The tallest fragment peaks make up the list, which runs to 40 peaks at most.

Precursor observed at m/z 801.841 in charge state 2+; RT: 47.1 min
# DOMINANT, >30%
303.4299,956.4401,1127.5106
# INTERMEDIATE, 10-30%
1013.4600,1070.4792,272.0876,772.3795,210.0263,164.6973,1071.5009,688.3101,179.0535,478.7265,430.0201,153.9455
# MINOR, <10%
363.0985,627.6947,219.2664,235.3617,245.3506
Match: DC[+57.0215]SLGGGPGGGGPGGGGMR
Confidence in the match: 0.90
Other candidates: n/a
Chemical formula: C61H99N23O24S2
Calculated mass: 1601.6675 Da
Backbone bonds with an ion: 6 of 18
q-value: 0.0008
Species: Drosophila virilis
Precursor neutral mass: 1601.667 Da
What each peak is: y8 at 688.3101; y12 at 956.4401; y12++ at 478.7265; y13 at 1013.4600; y14 at 1070.4792; y15 at 1127.5106; b3 at 363.0985

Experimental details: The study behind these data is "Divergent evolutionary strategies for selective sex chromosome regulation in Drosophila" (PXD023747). Source organism: Drosophila virilis. Sample details: treatment: FLAG pull-down of MSL2vir-FLAG; extract: anti-FLAG affinity purification, on-bead tryptic digest. Enzyme: trypsin. Fragmentation by HCD; spectra measured on Q Exactive HF.